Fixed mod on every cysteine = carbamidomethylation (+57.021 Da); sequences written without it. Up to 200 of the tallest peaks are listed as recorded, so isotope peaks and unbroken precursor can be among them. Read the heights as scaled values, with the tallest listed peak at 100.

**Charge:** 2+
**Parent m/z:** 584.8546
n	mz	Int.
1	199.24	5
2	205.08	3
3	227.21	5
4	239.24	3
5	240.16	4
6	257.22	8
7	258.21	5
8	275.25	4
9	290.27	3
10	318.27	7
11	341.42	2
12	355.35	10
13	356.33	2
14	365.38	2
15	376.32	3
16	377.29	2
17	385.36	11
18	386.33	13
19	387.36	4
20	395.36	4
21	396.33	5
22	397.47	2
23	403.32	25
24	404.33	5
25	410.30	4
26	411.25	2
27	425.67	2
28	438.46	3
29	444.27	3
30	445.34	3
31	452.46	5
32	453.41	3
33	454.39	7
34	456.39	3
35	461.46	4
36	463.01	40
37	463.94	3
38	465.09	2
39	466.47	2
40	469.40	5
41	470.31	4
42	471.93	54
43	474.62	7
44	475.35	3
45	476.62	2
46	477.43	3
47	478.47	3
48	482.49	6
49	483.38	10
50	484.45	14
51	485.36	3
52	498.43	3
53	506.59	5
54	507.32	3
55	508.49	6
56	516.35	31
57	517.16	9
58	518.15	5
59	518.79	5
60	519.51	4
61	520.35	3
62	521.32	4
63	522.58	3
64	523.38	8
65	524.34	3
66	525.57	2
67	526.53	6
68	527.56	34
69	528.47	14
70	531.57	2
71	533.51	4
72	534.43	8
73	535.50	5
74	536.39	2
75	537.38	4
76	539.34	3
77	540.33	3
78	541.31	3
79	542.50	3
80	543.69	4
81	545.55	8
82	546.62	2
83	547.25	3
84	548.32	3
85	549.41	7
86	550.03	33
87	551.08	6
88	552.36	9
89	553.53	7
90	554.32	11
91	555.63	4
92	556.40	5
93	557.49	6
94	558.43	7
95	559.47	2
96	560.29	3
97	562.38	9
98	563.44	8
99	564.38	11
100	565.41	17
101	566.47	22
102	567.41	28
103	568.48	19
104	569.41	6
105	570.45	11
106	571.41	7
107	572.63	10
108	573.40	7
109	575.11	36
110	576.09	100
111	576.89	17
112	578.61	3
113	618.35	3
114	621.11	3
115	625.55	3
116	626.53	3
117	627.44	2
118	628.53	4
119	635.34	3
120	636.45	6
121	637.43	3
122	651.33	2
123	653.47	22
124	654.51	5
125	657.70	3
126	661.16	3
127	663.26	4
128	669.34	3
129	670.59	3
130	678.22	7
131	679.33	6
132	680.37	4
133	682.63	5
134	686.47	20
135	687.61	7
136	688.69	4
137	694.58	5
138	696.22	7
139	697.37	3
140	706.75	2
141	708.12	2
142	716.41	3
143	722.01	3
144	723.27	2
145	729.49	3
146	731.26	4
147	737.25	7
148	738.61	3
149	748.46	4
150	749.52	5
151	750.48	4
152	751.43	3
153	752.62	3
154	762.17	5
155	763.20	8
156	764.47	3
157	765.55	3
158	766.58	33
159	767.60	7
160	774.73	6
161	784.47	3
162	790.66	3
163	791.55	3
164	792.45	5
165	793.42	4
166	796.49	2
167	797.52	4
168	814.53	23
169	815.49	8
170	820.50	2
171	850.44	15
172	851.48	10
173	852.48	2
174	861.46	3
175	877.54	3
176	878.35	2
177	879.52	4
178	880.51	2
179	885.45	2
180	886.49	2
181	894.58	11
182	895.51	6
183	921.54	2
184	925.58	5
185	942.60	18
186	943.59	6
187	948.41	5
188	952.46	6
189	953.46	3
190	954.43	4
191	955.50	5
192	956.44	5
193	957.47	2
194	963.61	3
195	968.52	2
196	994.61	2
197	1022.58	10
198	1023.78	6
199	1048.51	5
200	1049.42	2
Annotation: y2 at 275.25, y3 at 403.32, y4 at 516.35, y6 at 686.47, y7 at 814.53, y8 at 942.60, y8(2+) at 471.93, b2 at 227.21, b3 at 355.35, b4 at 483.38, b6 at 653.47, b7 at 766.58, b8 at 894.58, b9 at 1022.58, y2-18 at 257.22, y3-18 at 385.36, y3-17 at 386.33, b5-18 at 564.38, b5-17 at 565.41, b6-17 at 636.45, b7-17 at 749.52, a2 at 199.24, precursor-18(2+) at 576.09, b3 13C at 356.33, y3-17 13C at 387.36, y3 13C at 404.33, y4 13C at 517.16, b6-17 13C at 637.43, b6 13C at 654.51, y6 13C at 687.61, b7 13C at 767.60, y7 13C at 815.49, b8 13C at 895.51, y8 13C at 943.59
Candidates:
1. LIQQVALQQK (confidence 99%)
PTMs: none
Formula: C52H93N15O15
Theoretical neutral mass: 1167.6976 Da
Error: -2.5 ppm
Explained intensity: 36%
Bonds covered: 7 of 9
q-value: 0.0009
Stretches of unproven order: V5-A6

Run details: The sample derives from Magallana gigas. The protease used was trypsin. Fragment masses are of low resolution, good to about 0.5 m/z.